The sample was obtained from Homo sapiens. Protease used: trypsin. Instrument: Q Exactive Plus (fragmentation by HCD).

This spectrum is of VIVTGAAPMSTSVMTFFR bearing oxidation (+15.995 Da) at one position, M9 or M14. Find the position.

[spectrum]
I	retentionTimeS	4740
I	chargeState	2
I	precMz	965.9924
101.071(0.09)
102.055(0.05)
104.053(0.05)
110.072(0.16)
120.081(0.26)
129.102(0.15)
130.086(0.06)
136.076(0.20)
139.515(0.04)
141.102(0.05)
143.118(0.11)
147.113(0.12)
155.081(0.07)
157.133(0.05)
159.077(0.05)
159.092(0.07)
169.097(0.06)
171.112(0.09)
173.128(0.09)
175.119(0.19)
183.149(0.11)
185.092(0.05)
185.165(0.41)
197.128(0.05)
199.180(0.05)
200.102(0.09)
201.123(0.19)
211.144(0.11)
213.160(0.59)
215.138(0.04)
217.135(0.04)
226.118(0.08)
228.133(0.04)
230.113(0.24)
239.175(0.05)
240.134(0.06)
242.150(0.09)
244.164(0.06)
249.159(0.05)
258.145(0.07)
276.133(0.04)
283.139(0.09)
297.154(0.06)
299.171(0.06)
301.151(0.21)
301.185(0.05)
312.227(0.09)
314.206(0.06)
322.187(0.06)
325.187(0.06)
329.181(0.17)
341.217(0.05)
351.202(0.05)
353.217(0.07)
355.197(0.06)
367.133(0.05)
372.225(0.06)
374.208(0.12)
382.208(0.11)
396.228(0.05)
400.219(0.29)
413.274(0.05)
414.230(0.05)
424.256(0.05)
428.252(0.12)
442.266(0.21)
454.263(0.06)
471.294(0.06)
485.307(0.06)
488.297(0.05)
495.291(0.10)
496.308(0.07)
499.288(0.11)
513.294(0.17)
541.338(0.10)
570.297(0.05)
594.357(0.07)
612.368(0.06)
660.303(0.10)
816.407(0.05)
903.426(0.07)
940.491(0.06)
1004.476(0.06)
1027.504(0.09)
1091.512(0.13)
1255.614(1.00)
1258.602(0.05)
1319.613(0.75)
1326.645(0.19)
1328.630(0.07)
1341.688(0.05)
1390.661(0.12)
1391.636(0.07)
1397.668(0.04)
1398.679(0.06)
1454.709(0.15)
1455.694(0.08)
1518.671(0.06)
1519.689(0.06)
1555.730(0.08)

The observation of y7 at 903.426, y8 at 1004.476 and y9 at 1091.512 is consistent with M14 and inconsistent with M9. So it is M14: VIVTGAAPMSTSVM[+15.9949]TFFR.

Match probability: 99%
Assignments: 175.119 y1, 322.187 y2, 570.297 y4, 816.407 y6, 903.426 y7, 1004.476 y8, 1091.512 y9, 1319.613 y11, 660.303 y11^2, 1390.661 y12, 213.160 b2, 312.227 b3, 413.274 b4, 541.338 b6, 612.368 b7, 940.491 y8-CH4SO, 1255.614 y11-CH4SO, 1326.645 y12-CH4SO, 1454.709 y14-CH4SO, 594.357 b7-H2O, 185.165 a2, 200.102 GAA internal, 230.113 TGA internal, 240.134 AAP internal, 258.145 VTG internal, 297.154 GAAP internal, 301.151 TGAA internal, 314.206 IVT internal, 329.181 VTGA internal, 104.053 imm(M), 120.081 imm(F)